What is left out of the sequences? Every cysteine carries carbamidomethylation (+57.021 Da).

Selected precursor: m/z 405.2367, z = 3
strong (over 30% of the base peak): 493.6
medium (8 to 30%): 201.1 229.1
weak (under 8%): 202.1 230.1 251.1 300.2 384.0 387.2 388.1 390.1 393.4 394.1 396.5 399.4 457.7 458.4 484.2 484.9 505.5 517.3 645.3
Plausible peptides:
1) DLAIKGVKSPW (0.90)
Calculated mass: 1212.6867 Da
Precursor mass error: +1.3 ppm
Intensity explained: 79%
Cleavages seen: 2 of 10
Protein: Multiple inositol polyphosphate phosphatase 1 (MINPP1, Q9UNW1)
Neutral mass: 1212.688 Da
Residues the ladder does not order: D1-L2, I4-W11
Annotated peaks:
493.6 y9++
201.1 a2
229.1 b2
457.7 y8++
399.4 p-H2O+++

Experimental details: This one is from Homo sapiens. Conditions of this sample: method: Orbitrap Fusion Lumos, chymotrypsin digest, CID. Digestion: chymotrypsin. Frag. method: CID. Expect fragment mass errors of up to 0.5 m/z.